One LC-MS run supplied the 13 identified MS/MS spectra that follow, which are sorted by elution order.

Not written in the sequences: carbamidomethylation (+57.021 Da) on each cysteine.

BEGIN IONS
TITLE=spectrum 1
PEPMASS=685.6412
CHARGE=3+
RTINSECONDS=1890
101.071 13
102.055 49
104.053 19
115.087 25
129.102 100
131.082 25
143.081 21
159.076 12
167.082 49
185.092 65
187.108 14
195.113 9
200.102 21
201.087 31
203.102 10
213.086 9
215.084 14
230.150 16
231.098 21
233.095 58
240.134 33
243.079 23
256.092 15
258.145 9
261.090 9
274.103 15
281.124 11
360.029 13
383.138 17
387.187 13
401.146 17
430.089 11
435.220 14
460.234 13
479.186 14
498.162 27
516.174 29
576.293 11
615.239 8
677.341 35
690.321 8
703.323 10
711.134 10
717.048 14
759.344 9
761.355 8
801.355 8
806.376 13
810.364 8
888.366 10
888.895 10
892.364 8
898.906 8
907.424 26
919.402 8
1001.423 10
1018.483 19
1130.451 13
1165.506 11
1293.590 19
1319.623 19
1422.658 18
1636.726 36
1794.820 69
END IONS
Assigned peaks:
m/z 576.293: y5
m/z 677.341: y6
m/z 806.376: y7
m/z 907.424: y8
m/z 1165.506: y10
m/z 1293.590: y11
m/z 1422.658: y12
m/z 761.355: y13++
m/z 1636.726: y14
m/z 1794.820: y16
m/z 261.090: b2
m/z 919.402: b16++
m/z 200.102: y2-H2O
m/z 201.087: y2-NH3
m/z 1018.483: y9-H2O
m/z 703.323: y12-NH3++
m/z 810.364: y14-NH3++
m/z 888.895: y16-H2O++
m/z 243.079: b2-H2O
m/z 401.146: b4-H2O
m/z 516.174: b5-H2O
m/z 615.239: b6-H2O
m/z 1001.423: b9-H2O
m/z 1130.451: b10-H2O
m/z 102.055: a1
m/z 233.095: a2
m/z 131.082: internal GT-CO
m/z 159.076: internal GT
m/z 256.092: internal GTD-H2O
m/z 274.103: internal GTD
m/z 387.187: internal EKE
m/z 460.234: internal TETK
m/z 101.071: imm(Q)
m/z 104.053: imm(M)
Candidate: EMGTDVEKEETETKTEQA
Probability correct: 0.99

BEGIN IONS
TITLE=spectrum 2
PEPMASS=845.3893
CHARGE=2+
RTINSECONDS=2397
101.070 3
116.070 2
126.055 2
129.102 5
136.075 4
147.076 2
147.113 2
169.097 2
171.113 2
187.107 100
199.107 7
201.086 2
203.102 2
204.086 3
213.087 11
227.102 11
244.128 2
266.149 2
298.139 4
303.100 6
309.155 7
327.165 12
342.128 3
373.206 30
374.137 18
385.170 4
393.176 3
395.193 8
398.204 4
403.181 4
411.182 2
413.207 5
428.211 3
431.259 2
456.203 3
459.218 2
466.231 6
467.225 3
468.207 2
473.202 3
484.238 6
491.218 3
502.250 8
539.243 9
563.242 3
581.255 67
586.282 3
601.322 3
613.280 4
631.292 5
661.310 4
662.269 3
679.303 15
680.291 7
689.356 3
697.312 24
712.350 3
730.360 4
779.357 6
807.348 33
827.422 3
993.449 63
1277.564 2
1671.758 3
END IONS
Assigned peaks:
m/z 187.107: y2
m/z 993.449: y10
m/z 468.207: b5
m/z 697.312: b7
m/z 1277.564: b13
m/z 169.097: y2-H2O
m/z 298.139: y3-H2O
m/z 395.193: y4-H2O
m/z 581.255: y6-H2O
m/z 679.303: b7-H2O
m/z 680.291: b7-NH3
m/z 171.113: internal PT-CO
m/z 199.107: internal PT
m/z 201.086: internal AE
m/z 213.087: internal PD
m/z 227.102: internal PE
m/z 266.149: internal PPA
m/z 309.155: internal PTQ-H2O
m/z 327.165: internal PTQ
m/z 342.128: internal DPE
m/z 466.231: internal PPAEA
m/z 539.243: internal PDPTQ
m/z 101.070: imm(Q)
Candidate: ASPDPTQPPAEADPEPA
Probability correct: 0.90

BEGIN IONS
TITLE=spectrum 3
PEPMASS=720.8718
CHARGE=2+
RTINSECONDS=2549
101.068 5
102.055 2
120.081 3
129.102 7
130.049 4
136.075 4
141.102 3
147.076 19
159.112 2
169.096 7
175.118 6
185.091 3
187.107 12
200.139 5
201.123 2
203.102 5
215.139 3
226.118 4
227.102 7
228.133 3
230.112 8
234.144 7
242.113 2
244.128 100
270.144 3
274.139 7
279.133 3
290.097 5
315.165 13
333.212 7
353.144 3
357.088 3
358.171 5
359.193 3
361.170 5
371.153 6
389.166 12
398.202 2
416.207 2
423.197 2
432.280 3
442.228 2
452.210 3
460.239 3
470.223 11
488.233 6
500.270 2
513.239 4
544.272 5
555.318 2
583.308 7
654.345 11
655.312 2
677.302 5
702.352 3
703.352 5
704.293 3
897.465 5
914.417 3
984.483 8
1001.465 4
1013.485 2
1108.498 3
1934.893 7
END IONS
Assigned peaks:
m/z 147.076: y1
m/z 244.128: y2
m/z 315.165: y3
m/z 897.465: y9
m/z 187.107: b2
m/z 544.272: b5
m/z 914.417: b9
m/z 1013.485: b10
m/z 130.049: y1-NH3
m/z 226.118: y2-H2O
m/z 227.102: y2-NH3
m/z 169.096: b2-H2O
m/z 270.144: b3-H2O
m/z 398.202: b4-H2O
m/z 159.112: a2
m/z 201.123: internal VT
m/z 230.112: internal TQ
m/z 242.113: internal PGS
m/z 358.171: internal TQQ
m/z 371.153: internal PGSE
m/z 470.223: internal PGSEV
m/z 583.308: internal PGSEVI
m/z 102.055: imm(E)
Candidate: SVTQQPGSEVIAPQ
Probability correct: 0.99

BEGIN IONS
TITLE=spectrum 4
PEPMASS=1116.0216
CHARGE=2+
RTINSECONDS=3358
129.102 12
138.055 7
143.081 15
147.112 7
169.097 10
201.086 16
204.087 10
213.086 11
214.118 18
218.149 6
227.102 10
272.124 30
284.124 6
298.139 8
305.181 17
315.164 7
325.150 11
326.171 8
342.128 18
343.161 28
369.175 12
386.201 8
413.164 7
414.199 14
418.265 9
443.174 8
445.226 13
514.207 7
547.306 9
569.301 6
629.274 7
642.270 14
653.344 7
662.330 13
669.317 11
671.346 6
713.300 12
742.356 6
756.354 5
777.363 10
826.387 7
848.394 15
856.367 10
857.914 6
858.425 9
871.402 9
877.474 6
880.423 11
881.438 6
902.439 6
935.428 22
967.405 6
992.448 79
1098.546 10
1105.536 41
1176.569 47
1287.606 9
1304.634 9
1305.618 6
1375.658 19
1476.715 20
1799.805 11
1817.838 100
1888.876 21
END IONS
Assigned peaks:
m/z 147.112: y1
m/z 218.149: y2
m/z 305.181: y3
m/z 418.265: y4
m/z 547.306: y5
m/z 662.330: y6
m/z 777.363: y7
m/z 848.394: y8
m/z 935.428: y9
m/z 992.448: y10
m/z 1105.536: y11
m/z 1176.569: y12
m/z 1304.634: y13
m/z 1375.658: y14
m/z 1476.715: y15
m/z 1817.838: y18
m/z 1888.876: y19
m/z 143.081: b2
m/z 214.118: b3
m/z 343.161: b4
m/z 414.199: b5
m/z 856.367: b9
m/z 129.102: y1-H2O
m/z 1287.606: y13-NH3
m/z 325.150: b4-H2O
m/z 315.164: a4
m/z 386.201: a5
m/z 169.097: internal AP
m/z 201.086: internal AE
m/z 213.086: internal PD
m/z 272.124: internal AAE
m/z 284.124: internal APD
m/z 298.139: internal EAP
m/z 342.128: internal PDE
m/z 369.175: internal AEAP
m/z 413.164: internal EAPD
m/z 443.174: internal PDET
m/z 642.270: internal PDETAQ
Candidate: AAAEAPDETAQALGSADDELSAK
Probability correct: 0.99

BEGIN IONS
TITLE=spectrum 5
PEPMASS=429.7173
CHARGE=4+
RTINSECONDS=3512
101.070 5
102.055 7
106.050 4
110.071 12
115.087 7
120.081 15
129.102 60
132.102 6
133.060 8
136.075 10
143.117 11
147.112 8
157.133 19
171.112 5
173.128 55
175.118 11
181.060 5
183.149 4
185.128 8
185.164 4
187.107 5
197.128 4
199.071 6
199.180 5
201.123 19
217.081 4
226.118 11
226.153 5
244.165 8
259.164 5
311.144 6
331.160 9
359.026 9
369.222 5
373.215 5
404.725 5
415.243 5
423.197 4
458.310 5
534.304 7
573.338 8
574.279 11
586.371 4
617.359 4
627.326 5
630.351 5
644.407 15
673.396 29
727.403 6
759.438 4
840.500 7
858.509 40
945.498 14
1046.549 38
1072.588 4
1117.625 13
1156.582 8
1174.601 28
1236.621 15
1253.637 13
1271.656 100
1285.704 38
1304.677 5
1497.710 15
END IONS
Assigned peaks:
m/z 175.118: y1
m/z 404.725: y6++
m/z 945.498: y7
m/z 1046.549: y8
m/z 1174.601: y9
m/z 1271.656: y10
m/z 201.123: b2
m/z 1253.637: y10-H2O
m/z 627.326: y10-H2O++
m/z 1497.710: y12-H2O
m/z 173.128: a2
m/z 226.118: internal PQ
m/z 101.070: imm(Q)
m/z 102.055: imm(E)
m/z 110.071: imm(H)
m/z 136.075: imm(Y)
Candidate: SLEDPQTHSNRIYR
Probability correct: 0.99

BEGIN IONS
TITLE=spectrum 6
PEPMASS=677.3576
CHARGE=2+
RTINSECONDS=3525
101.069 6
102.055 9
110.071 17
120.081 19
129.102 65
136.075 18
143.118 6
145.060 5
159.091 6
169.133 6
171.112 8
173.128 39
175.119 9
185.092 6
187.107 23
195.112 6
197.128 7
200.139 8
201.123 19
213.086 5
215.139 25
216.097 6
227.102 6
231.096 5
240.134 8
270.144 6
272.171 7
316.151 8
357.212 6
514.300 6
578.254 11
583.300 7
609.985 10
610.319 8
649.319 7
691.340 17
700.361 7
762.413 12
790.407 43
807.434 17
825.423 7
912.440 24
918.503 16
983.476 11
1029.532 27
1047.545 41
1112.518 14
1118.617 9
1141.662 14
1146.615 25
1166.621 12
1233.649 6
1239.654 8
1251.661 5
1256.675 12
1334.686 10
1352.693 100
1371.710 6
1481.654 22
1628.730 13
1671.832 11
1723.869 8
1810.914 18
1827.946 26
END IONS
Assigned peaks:
m/z 175.119: y1
m/z 272.171: y2
m/z 514.300: y4
m/z 700.361: y6
m/z 912.440: y8
m/z 983.476: y9
m/z 1112.518: y10
m/z 102.055: imm(E)
Candidate: KLEAPDADELPR
Probability correct: 0.90

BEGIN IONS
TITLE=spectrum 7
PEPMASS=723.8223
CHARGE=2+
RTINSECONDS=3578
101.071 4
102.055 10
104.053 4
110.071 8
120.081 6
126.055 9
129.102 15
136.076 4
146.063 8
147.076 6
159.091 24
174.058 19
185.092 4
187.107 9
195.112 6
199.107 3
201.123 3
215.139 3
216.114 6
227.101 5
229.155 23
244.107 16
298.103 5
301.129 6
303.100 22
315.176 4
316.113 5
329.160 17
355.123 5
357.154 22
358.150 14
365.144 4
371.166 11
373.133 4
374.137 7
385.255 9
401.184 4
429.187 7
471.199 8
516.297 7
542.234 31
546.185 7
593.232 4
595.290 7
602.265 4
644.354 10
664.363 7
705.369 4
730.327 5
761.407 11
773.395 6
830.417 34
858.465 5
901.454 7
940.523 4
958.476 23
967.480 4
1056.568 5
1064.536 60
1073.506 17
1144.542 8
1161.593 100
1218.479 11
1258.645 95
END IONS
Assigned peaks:
m/z 229.155: y2
m/z 385.255: y3
m/z 516.297: y4
m/z 644.354: y5
m/z 773.395: y6
m/z 830.417: y7
m/z 901.454: y8
m/z 958.476: y9
m/z 1073.506: y10
m/z 1144.542: y11
m/z 174.058: b1
m/z 303.100: b2
m/z 374.137: b3
m/z 546.185: b5
m/z 1218.479: b11
m/z 146.063: a1
m/z 298.103: internal EAD-H2O
m/z 316.113: internal EAD
m/z 373.133: internal EADG
m/z 101.071: imm(Q)
m/z 102.055: imm(E)
m/z 104.053: imm(M)
Candidate: (ac)-MEADGAGEQMRPL
Probability correct: 0.99

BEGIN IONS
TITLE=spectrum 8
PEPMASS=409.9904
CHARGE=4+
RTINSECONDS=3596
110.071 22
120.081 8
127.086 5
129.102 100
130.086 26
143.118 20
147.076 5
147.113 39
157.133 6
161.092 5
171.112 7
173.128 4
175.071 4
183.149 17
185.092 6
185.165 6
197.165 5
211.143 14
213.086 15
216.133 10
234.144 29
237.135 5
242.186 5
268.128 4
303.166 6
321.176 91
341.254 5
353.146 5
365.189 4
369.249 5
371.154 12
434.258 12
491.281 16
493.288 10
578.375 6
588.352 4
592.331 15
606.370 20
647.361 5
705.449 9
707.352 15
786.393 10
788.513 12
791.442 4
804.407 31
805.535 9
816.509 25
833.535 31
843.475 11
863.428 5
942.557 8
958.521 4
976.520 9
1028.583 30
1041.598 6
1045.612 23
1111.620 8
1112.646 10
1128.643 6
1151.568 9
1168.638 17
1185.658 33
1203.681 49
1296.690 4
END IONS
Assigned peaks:
m/z 147.113: y1
m/z 234.144: y2
m/z 321.176: y3
m/z 161.092: y3++
m/z 434.258: y4
m/z 491.281: y5
m/z 592.331: y6
m/z 707.352: y7
m/z 804.407: y8
m/z 1296.690: y12
m/z 341.254: b3
m/z 833.535: b7
m/z 1045.612: b9
m/z 1203.681: b11
m/z 129.102: y1-H2O
m/z 130.086: y1-NH3
m/z 216.133: y2-H2O
m/z 303.166: y3-H2O
m/z 786.393: y8-H2O
m/z 1151.568: y11-NH3
m/z 211.143: b2-NH3
m/z 816.509: b7-NH3
m/z 1028.583: b9-NH3
m/z 1128.643: b10-H2O
m/z 805.535: a7
m/z 143.118: internal GI-CO
m/z 147.076: internal SS-CO
m/z 171.112: internal GI
m/z 175.071: internal SS
m/z 185.092: internal PD-CO
m/z 213.086: internal PD
m/z 237.135: internal VH
m/z 242.186: internal LK
m/z 371.154: internal PDTG
m/z 493.288: internal KQVH
m/z 110.071: imm(H)
Candidate: KVLKQVHPDTGISSK
Probability correct: 0.99

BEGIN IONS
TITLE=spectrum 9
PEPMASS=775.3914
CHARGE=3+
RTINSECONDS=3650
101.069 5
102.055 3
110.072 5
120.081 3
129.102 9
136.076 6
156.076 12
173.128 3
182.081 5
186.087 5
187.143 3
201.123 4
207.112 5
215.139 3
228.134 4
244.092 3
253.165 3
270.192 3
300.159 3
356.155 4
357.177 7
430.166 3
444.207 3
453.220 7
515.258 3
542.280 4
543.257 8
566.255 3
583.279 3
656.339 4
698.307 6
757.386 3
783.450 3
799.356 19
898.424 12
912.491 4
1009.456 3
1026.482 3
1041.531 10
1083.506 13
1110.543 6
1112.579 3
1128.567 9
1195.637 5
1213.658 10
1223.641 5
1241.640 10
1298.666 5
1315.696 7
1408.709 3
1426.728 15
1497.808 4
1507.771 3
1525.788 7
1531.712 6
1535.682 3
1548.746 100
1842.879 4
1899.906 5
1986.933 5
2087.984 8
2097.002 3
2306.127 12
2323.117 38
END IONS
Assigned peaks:
m/z 156.076: y1
m/z 356.155: y3
m/z 583.279: y5
m/z 698.307: y6
m/z 799.356: y7
m/z 898.424: y8
m/z 1026.482: y9
m/z 1083.506: y10
m/z 270.192: b2
m/z 783.450: b6
m/z 912.491: b7
m/z 1041.531: b8
m/z 1128.567: b9
m/z 1241.640: b10
m/z 1298.666: b11
m/z 1426.728: b12
m/z 1525.788: b13
m/z 566.255: y5-NH3
m/z 1009.456: y9-NH3
m/z 253.165: b2-NH3
m/z 1110.543: b9-H2O
m/z 1223.641: b10-H2O
m/z 1408.709: b12-H2O
m/z 1507.771: b13-H2O
m/z 357.177: internal QVE
m/z 444.207: internal QVTD
m/z 102.055: imm(E)
m/z 110.072: imm(H)
Candidate: LRQKQEEESLGQVTDQVEAH
Probability correct: 0.99

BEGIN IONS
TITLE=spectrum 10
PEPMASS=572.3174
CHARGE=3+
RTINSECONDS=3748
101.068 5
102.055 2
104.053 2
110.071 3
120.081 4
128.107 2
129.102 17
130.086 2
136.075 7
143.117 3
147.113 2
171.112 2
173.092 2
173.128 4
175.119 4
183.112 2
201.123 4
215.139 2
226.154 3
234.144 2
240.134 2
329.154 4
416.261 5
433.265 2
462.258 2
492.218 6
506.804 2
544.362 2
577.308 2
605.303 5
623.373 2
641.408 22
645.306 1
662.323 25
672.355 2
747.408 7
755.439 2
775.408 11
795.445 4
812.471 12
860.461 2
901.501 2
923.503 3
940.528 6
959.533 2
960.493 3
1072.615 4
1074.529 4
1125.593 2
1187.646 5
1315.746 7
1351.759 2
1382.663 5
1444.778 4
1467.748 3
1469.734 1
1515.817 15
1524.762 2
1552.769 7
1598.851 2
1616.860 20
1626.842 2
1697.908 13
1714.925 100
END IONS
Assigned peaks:
m/z 175.119: y1
m/z 416.261: y3
m/z 641.408: y5
m/z 812.471: y7
m/z 940.528: y8
m/z 329.154: b3
m/z 492.218: b4
m/z 605.303: b5
m/z 662.323: b6
m/z 775.408: b7
m/z 960.493: b9
m/z 1074.529: b10
m/z 795.445: y7-NH3
m/z 923.503: y8-NH3
m/z 462.258: y8-NH3++
m/z 577.308: a5
m/z 747.408: a7
m/z 1714.925: precursor
m/z 136.075: imm(Y)
Candidate: RGDYIGLQGNPKLQR
Probability correct: 0.99

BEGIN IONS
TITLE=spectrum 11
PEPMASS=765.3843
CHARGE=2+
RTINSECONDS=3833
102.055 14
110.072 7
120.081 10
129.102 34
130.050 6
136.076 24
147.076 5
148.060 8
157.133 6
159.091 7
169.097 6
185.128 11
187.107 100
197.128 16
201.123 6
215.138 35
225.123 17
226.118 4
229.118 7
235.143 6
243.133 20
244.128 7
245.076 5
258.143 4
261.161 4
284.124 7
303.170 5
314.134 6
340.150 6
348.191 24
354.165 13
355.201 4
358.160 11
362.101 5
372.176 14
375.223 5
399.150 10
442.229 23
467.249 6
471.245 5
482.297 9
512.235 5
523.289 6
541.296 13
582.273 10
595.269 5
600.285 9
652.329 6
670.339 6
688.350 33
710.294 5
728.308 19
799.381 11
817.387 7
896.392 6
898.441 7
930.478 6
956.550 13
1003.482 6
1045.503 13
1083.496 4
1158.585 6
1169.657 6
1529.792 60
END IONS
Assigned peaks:
m/z 148.060: y1
m/z 375.223: y3
m/z 688.350: y6
m/z 817.387: y7
m/z 930.478: y8
m/z 1045.503: y9
m/z 1158.585: y10
m/z 243.133: b2
m/z 372.176: b3
m/z 600.285: b5
m/z 130.050: y1-H2O
m/z 229.118: y2-H2O
m/z 670.339: y6-H2O
m/z 799.381: y7-H2O
m/z 225.123: b2-H2O
m/z 354.165: b3-H2O
m/z 467.249: b4-H2O
m/z 582.273: b5-H2O
m/z 102.055: a1
m/z 215.138: a2
m/z 314.134: internal PTD
m/z 340.150: internal EID-H2O
m/z 358.160: internal EID
m/z 442.229: internal PTDK
m/z 471.245: internal IEID
m/z 541.296: internal PTDKV
Candidate: EIEIDIEPTDKVE
Probability correct: 0.99

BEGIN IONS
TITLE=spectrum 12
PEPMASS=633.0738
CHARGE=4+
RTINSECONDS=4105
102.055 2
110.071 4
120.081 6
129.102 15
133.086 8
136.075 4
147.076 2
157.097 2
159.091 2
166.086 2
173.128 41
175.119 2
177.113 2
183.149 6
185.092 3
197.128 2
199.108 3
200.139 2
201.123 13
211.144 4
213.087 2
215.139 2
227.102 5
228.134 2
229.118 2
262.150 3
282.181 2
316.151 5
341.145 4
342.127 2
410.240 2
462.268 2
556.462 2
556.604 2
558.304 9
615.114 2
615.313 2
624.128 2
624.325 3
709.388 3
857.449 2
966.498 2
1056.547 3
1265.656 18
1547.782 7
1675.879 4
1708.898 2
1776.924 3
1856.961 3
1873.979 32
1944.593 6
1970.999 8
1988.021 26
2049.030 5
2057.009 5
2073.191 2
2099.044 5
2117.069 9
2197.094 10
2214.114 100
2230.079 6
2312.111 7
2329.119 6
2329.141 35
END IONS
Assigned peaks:
m/z 166.086: y1
m/z 1547.782: y13
m/z 1675.879: y14
m/z 1776.924: y15
m/z 1873.979: y16
m/z 1988.021: y17
m/z 2117.069: y18
m/z 2214.114: y19
m/z 2329.141: y20
m/z 201.123: b2
m/z 316.151: b3
m/z 1856.961: y16-NH3
m/z 1970.999: y17-NH3
m/z 2099.044: y18-H2O
m/z 2197.094: y19-NH3
m/z 2312.111: y20-NH3
m/z 173.128: a2
m/z 185.092: internal DP-CO
m/z 199.108: internal PT
m/z 200.139: internal NL-CO
m/z 213.087: internal DP
m/z 227.102: internal PE
m/z 228.134: internal NL
m/z 229.118: internal LD
m/z 341.145: internal PEN
m/z 342.127: internal DPE
m/z 102.055: imm(E)
m/z 110.071: imm(H)
m/z 120.081: imm(F)
Candidate: SLDPENPTKSCKSRGSNLRVHF
Probability correct: 0.90

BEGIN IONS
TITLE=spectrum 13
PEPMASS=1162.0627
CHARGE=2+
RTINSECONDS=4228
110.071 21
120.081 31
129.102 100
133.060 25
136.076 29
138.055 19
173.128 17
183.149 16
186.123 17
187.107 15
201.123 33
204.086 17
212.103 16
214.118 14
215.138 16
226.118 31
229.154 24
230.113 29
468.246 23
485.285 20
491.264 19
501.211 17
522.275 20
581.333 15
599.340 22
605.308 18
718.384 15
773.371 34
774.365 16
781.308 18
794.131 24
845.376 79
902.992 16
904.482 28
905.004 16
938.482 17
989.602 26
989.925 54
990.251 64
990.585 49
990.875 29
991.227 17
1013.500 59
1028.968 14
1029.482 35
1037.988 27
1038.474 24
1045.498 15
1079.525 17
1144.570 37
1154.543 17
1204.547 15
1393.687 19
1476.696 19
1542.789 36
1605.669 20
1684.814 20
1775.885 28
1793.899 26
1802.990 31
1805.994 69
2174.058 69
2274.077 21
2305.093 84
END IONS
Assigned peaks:
m/z 491.264: y4
m/z 605.308: y5
m/z 718.384: y6
m/z 1204.547: y10
m/z 1542.789: y13
m/z 938.482: y16++
m/z 230.113: b3
m/z 781.308: b8
m/z 1476.696: b14
m/z 1037.988: b19++
m/z 2174.058: b20
m/z 212.103: b3-H2O
m/z 501.211: b6-H2O
m/z 1029.482: b19-NH3++
m/z 120.081: imm(F)
Candidate: AASMSAFDPLKNQDEINKNVM
Probability correct: 0.90

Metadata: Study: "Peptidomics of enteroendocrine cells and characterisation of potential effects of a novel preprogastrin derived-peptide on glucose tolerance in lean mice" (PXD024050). This one is from Mus musculus. Proteolytic digestion was not part of the sample preparation. Spectra from Q Exactive.